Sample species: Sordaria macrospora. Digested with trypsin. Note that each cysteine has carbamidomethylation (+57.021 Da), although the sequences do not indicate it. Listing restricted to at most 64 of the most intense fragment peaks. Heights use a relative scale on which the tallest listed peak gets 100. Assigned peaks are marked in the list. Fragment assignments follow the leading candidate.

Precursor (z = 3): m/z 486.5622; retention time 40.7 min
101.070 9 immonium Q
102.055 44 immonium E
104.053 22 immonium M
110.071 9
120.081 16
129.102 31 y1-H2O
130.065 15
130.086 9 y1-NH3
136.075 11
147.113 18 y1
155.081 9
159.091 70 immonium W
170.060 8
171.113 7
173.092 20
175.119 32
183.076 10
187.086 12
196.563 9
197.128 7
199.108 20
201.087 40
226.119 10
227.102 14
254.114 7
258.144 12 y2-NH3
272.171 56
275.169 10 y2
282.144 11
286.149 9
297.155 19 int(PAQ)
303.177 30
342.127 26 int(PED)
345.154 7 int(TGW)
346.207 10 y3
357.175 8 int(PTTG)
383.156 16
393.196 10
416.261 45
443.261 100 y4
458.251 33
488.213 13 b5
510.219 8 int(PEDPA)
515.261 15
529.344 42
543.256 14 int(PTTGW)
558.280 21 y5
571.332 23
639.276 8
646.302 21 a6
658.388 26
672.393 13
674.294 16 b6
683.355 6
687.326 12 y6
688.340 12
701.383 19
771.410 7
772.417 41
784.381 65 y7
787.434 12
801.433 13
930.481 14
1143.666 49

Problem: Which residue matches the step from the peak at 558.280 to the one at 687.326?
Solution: The interval measures 129.046 and matches glutamate (E), residue mass 129.043.

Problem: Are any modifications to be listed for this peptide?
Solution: Modifications to report: none.

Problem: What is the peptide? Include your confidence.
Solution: MPTTGWPEDPAQK - 99%
Looks chimeric with: KITLSEEELIQR/3 at m/z 486.94, with y1 175.119, y2 303.177, y3 416.261, y4 529.344, y5 658.388, b6 672.393, b7 801.433